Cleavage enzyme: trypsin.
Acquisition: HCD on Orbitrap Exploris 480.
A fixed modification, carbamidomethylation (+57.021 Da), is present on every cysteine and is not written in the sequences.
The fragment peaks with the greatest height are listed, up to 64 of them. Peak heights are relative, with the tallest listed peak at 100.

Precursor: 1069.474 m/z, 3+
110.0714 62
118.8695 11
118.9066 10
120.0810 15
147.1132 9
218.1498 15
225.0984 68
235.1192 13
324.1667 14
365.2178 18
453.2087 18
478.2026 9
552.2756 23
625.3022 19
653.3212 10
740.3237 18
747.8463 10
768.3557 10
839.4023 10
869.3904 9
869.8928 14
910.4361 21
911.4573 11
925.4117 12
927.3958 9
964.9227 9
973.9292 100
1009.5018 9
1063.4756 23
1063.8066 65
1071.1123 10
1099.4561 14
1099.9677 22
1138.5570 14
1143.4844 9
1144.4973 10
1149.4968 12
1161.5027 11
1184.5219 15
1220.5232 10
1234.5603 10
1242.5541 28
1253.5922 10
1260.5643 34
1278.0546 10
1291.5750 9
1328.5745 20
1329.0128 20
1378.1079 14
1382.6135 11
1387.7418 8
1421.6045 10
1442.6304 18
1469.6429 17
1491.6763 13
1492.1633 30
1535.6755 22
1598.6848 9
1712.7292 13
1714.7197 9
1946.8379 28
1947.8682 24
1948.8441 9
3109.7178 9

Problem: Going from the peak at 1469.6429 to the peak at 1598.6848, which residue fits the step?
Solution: The step is 129.0419; glutamate (E) has residue mass 129.0426 and matches it.

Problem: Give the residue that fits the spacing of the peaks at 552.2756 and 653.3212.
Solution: The distance between the peaks is 101.0456, which fits the residue mass of threonine (T), 101.0477.

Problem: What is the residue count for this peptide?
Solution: 28 residues in total.

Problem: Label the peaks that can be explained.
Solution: 147.1132 -> y1 +K, 218.1498 -> y2 +A, 365.2178 -> y3 +F, 625.3022 -> y5 +ME, 740.3237 -> y6 +D, 839.4023 -> y7 +V, 910.4361 -> y8 +A, 1009.5018 -> y9 +V, 1138.5570 -> y10 +E, 1253.5922 -> y11 +D, 1382.6135 -> y12 +E, 1469.6429 -> y13 +S, 1598.6848 -> y14 +E, 1712.7292 -> y15 +N, 925.4117 -> y16++ +H, 1946.8379 -> y17 +P, 973.9292 -> y17++, 1220.5232 -> y21++, 1491.6763 -> y26++, 225.0984 -> b2 +HS, 324.1667 -> b3 +V, 453.2087 -> b4 +E, 552.2756 -> b5 +V, 653.3212 -> b6 +T, 927.3958 -> b8 +NC, 1161.5027 -> b10 +FS, 1260.5643 -> b11 +V, 747.8463 -> b13++ +PH, 869.3904 -> b15++ +NE, 1099.4561 -> b19++, 1184.5219 -> b21++ +VA, 1291.5750 -> b23++ +VD, 1421.6045 -> b25++ +ME, 964.9227 -> y17-H2O++, 1143.4844 -> b10-H2O, 1242.5541 -> b11-H2O, 1063.4756 -> precursor-H2O+++, 1063.8066 -> precursor-NH3+++, 235.1192 -> int PH, 478.2026 -> int PHNE, 110.0714 -> H immonium, 120.0810 -> F immonium, 869.8928 -> b15++ iso1, 1144.4973 -> b10-H2O iso1

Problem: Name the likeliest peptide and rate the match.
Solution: HSVEVTNCFSVPHNESEDEVAVDMEFAK
Reliability: 99%

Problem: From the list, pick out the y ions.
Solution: y1, y2, y3, y5, y6, y7, y8, y9, y10, y11, y12, y13, y14, y15, y16, y17, y21 and y26.

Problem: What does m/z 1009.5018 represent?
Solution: m/z 1009.5018 corresponds to y9, i.e. the last 9 residues (VAVDMEFAK), charge 1+.